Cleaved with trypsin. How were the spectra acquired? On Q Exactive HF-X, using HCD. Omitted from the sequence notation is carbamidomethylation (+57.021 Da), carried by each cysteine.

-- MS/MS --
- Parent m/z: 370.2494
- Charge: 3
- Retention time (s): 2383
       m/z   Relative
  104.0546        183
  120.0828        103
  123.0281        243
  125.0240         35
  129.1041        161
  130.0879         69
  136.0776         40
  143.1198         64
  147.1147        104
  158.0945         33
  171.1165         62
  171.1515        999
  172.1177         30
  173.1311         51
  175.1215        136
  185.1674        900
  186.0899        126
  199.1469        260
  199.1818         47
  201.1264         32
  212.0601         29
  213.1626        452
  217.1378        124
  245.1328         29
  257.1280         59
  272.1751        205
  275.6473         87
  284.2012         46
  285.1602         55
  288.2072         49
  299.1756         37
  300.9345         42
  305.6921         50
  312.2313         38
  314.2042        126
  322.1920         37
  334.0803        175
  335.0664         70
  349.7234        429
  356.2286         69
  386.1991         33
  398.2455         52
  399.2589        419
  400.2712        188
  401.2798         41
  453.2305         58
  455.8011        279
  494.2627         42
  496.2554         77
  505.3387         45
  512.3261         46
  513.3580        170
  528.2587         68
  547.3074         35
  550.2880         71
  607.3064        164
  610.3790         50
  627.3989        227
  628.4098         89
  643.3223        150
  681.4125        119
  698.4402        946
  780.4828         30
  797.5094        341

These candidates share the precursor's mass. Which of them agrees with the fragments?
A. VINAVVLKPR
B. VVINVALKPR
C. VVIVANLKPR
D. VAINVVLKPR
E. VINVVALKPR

(C)

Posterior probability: 99%
Fragment annotation: 175.1215 -> y1, 272.1751 -> y2, 400.2712 -> y3, 513.3580 -> y4, 627.3989 -> y5, 314.2042 -> y5^2, 698.4402 -> y6, 349.7234 -> y6^2, 797.5094 -> y7, 399.2589 -> y7^2, 455.8011 -> y8^2, 505.3387 -> y9^2, 199.1469 -> b2, 312.2313 -> b3, 158.0945 -> y1-NH3, 610.3790 -> y5-NH3, 305.6921 -> y5-NH3^2, 681.4125 -> y6-NH3, 780.4828 -> y7-NH3, 171.1515 -> a2, 143.1198 -> int. VA-CO, 171.1165 -> int. VA, 185.1674 -> int. VI-CO, 186.0899 -> int. AN, 213.1626 -> int. VI, 284.2012 -> int. IVA, 285.1602 -> int. VAN, 299.1756 -> int. ANL, 398.2455 -> int. IVAN